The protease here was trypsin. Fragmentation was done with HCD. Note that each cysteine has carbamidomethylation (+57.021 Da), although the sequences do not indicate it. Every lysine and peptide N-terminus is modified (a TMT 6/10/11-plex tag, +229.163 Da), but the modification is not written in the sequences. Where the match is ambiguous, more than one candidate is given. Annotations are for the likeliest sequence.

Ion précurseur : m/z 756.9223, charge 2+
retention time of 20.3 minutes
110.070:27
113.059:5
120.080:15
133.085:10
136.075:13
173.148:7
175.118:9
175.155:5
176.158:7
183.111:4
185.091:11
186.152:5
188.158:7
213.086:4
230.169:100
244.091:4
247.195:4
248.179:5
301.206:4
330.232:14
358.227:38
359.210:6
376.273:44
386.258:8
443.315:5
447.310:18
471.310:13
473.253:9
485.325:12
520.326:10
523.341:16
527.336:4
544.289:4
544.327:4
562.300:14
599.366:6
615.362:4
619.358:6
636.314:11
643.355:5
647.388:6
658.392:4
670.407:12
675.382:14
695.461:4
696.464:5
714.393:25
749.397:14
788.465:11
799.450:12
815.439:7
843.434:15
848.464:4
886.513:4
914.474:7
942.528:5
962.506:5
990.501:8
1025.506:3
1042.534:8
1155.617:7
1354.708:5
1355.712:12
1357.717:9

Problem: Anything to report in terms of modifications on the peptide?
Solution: No, none.

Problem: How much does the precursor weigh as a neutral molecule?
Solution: From (m/z − 1.00728) × 2 we get 1511.830 Da.

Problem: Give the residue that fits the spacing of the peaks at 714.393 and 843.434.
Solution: That is a gap of 129.041, so it matches glutamate (E) (residue mass 129.043).

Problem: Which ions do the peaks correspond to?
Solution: {"376.27": "y1 +K", "523.34": "y2 +F", "670.41": "y3 +F", "799.45": "y4 +E", "914.47": "y5 +D", "1042.53": "y6 +Q", "1155.62": "y7 +I", "358.23": "b1 +Q", "471.31": "b2 +I", "599.37": "b3 +Q", "714.39": "b4 +D", "843.43": "b5 +E", "990.50": "b6 +F", "1025.51": "y6-NH3", "330.23": "a1", "443.32": "a2", "815.44": "a5", "962.51": "a6", "120.08": "imm(F)", "230.17": "intact tag"}

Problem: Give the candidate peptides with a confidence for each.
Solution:
1) QIQDEFFK: 0.99

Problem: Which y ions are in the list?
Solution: y1, y2, y3, y4, y5, y6 and y7.

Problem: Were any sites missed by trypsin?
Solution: No, none.